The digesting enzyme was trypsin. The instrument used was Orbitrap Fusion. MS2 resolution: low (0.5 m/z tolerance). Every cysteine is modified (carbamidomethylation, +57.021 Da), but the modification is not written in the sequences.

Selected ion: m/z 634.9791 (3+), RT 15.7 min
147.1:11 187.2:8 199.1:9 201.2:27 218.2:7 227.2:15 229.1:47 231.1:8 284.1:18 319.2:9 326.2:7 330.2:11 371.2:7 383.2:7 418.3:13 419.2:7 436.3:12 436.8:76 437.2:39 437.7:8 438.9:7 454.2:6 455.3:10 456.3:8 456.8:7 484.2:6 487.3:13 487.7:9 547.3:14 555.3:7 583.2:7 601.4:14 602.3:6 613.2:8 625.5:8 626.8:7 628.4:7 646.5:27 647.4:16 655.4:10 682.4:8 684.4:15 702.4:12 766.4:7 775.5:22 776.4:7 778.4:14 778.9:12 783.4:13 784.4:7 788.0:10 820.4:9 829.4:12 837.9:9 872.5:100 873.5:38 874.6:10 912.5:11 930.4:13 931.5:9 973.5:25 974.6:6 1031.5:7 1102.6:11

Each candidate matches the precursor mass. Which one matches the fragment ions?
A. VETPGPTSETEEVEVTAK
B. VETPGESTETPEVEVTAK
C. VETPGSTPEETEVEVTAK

Result: B, VETPGESTETPEVEVTAK. The counts of b and y ions that match are 12 for A, 20 for B and 12 for C.

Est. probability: 99%
Peak labels:
mz,ion
147.1,y1
201.2,a2 or y2-17
218.2,y2
229.1,b2
319.2,y3
330.2,b3
418.3,y4
436.8,y8^2
456.8,b9-18^2
484.2,b5
487.3,y9^2
547.3,y5
613.2,b6
628.4,y6-18
646.5,y6
682.4,b7-18
775.5,y7
776.4,y7 M+1
778.4,y15-18^2
783.4,b8-18
784.4,b8-18 M+1
837.9,y16^2
872.5,y8
873.5,y8 M+1
930.4,b9
931.5,b9 M+1
973.5,y9
974.6,y9 M+1
1031.5,b10
1102.6,y10